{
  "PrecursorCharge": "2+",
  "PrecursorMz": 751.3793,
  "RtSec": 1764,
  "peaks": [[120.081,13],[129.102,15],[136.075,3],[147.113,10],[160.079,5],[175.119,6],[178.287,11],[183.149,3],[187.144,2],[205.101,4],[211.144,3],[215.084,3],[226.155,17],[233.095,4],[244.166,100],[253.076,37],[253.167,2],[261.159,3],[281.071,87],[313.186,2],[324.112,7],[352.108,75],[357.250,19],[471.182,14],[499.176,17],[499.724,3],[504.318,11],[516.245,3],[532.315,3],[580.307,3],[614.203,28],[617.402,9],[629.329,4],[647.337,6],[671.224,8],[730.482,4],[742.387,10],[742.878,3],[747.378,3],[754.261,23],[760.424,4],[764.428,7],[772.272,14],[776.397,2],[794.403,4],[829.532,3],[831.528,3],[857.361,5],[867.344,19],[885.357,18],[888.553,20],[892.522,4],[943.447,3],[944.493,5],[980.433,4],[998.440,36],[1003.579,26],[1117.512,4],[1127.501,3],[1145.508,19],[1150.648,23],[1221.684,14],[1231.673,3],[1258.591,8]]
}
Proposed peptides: {"C[+39.9949]HAFDGTILFLPK": "75%", "another sequence or form": "25%"}
Observed mass: 1500.744 Da
Fragment ions: immonium F at 120.081, y1-H2O at 129.102, y1 at 147.113, internal-LP-CO at 183.149, internal-LP at 211.144, y2-H2O at 226.155, y2 at 244.166, a2 at 253.076, internal-LF at 261.159, b2 at 281.071, a3 at 324.112, b3 at 352.108, y3 at 357.250, a4 at 471.182, b4 at 499.176, b9^2+ at 499.724, y4 at 504.318, b5 at 614.203, y5 at 617.402, b6 at 671.224, y6 at 730.482, b7-H2O at 754.261, b7 at 772.272, y7 at 831.528, a8 at 857.361, b8-H2O at 867.344, b8 at 885.357, y8 at 888.553, b9-H2O at 980.433, b9 at 998.440, y9 at 1003.579, a10 at 1117.512, b10-H2O at 1127.501, b10 at 1145.508, y10 at 1150.648, y11 at 1221.684, b11 at 1258.591

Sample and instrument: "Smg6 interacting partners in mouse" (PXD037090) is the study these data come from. The sample was sourced from Mus musculus. Experimental condition: material: chromatoid body from testis; genotype: control (Smg6 floxed, Ngn3-Cre negative); extract: DDX4 immunoprecipitation (chromatoid body isolation). Digest: trypsin. Data were collected with HCD fragmentation on LTQ Orbitrap Elite.